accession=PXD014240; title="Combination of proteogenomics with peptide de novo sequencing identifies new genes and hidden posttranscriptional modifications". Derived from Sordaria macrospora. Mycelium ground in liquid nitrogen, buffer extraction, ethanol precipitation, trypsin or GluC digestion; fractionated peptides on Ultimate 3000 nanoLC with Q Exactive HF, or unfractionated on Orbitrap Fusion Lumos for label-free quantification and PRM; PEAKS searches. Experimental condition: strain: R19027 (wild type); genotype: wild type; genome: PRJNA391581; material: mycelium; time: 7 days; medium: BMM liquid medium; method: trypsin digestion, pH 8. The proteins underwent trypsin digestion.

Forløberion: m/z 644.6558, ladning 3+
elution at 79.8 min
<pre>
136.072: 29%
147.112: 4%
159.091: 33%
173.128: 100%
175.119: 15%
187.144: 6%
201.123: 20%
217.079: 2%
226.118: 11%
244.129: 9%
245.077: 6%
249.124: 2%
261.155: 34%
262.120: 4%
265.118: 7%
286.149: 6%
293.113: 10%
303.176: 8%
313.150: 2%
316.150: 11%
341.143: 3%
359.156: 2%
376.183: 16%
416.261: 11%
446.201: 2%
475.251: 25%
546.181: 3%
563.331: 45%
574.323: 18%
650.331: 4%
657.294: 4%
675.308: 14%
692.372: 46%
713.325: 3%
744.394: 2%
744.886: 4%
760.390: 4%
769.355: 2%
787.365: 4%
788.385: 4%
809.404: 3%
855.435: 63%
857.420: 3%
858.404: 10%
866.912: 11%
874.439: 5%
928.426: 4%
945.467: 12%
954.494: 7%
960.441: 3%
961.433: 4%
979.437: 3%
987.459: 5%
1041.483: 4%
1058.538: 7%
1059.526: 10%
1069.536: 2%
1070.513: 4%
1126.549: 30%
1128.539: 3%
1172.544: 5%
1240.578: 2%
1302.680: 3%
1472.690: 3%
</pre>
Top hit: SLDEWDKLANWVVDNK
P(correct): 0.99
Modifications: none; Theoretical neutral mass: 1930.9425 Da; Matched intensity: 43%; Cleavages seen: 11 of 15; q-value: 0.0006; From protein: AMP deaminase (SMACR_00470, A0A8S8ZX47); Residues: 586-601; Neutral mass: 1930.946 Da
Peak annotations: y1 (147.112); immonium W (159.091); a2 (173.128); b2 (201.123); internal DE-CO (217.079); y2-NH3 (244.129); internal DE (245.077); y2 (261.155); b3 (316.150); y3-NH3 (359.156); y3 (376.183); y4 (475.251); internal DEWD (546.181); y5 (574.323); y12^2+ (744.394); y6 (760.390); y7-NH3 (857.420); y7 (874.439); y8 (945.467); b8 (987.459); b9-NH3 (1041.483); b10 (1172.544)
Probably mixed in: FNTTQTIGDVYEFIQR (3+, m/z 644.65): y1 (175.119); b2 (262.120); y2 (303.176); y3 (416.261); y4 (563.331); y5 (692.372); y6 (855.435); y9 (1126.549); b11 (1240.578)